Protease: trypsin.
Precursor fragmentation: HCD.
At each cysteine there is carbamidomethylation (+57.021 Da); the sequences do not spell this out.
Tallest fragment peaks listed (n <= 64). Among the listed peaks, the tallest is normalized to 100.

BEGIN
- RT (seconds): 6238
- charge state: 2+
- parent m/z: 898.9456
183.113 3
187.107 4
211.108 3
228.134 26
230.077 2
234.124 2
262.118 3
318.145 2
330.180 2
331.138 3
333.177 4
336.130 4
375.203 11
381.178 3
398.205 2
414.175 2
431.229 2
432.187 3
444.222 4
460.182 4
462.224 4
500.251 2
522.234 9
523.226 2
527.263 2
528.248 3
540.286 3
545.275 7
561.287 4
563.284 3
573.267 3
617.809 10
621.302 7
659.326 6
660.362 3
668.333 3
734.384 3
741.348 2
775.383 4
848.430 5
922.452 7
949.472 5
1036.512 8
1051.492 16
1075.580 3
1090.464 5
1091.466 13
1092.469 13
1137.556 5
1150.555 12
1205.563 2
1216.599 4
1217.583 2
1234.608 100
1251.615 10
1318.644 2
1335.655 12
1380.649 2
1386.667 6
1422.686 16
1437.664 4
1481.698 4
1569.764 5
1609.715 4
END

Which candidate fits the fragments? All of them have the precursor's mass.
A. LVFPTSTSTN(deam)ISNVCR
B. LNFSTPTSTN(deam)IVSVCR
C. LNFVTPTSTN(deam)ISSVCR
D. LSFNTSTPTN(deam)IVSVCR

B, sequence LNFSTPTSTN(deam)IVSVCR. Matching b and y ions: 2 for A, 12 for B, 4 for C and 7 for D.

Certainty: confident
Annotated peaks:
m/z 1036.51: y9
m/z 1137.56: y10
m/z 1234.61: y11
m/z 617.81: y11(2+)
m/z 1335.66: y12
m/z 668.33: y12(2+)
m/z 1422.69: y13
m/z 1569.76: y14
m/z 228.13: b2
m/z 375.20: b3
m/z 563.28: b5
m/z 949.47: b9
m/z 1216.60: y11-H2O
m/z 1217.58: y11-NH3
m/z 1318.64: y12-NH3
m/z 659.33: y12-H2O(2+)
m/z 211.11: b2-NH3
m/z 444.22: b4-H2O
m/z 545.28: b5-H2O
m/z 187.11: int. VS
m/z 234.12: int. NF-CO
m/z 262.12: int. NF